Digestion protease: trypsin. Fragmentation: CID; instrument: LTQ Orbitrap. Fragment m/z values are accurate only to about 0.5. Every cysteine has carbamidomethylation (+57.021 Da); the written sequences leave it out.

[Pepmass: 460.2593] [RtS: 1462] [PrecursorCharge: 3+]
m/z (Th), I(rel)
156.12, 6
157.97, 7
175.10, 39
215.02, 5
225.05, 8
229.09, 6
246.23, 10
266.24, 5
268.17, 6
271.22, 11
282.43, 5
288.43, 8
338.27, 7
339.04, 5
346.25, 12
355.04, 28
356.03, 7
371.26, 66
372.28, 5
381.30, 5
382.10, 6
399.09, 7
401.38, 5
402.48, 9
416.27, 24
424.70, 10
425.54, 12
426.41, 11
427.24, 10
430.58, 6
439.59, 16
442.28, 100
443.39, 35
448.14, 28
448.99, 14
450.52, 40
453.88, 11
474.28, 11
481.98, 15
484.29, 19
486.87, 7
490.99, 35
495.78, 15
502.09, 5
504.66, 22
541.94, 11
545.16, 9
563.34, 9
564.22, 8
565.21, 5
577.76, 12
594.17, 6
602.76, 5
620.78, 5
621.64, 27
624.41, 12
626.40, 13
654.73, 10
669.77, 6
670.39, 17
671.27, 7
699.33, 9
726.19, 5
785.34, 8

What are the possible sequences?
HSLKQDWIPVR
Estimated probability: 99%

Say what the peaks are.
175.10 y1, 371.26 y3, 484.29 y4, 670.39 y5, 785.34 y6, 577.76 y9(2+), 621.64 y10(2+), 225.05 b2, 338.27 b3, 355.04 b6(2+), 504.66 b8(2+), 602.76 b10(2+), 402.48 b10(3+), 346.25 b6-H2O(2+), 495.78 b8-H2O(2+), 372.28 y3+i, 671.27 y5+i

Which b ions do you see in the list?
b2, b3, b6, b8 and b10.

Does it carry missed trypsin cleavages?
The sequence shows 1: after K4.

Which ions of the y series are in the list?
y1, y3, y4, y5, y6, y9 and y10.

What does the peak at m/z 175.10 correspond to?
For m/z 175.10, the assignment is y1: the last residue (R), charge 1+.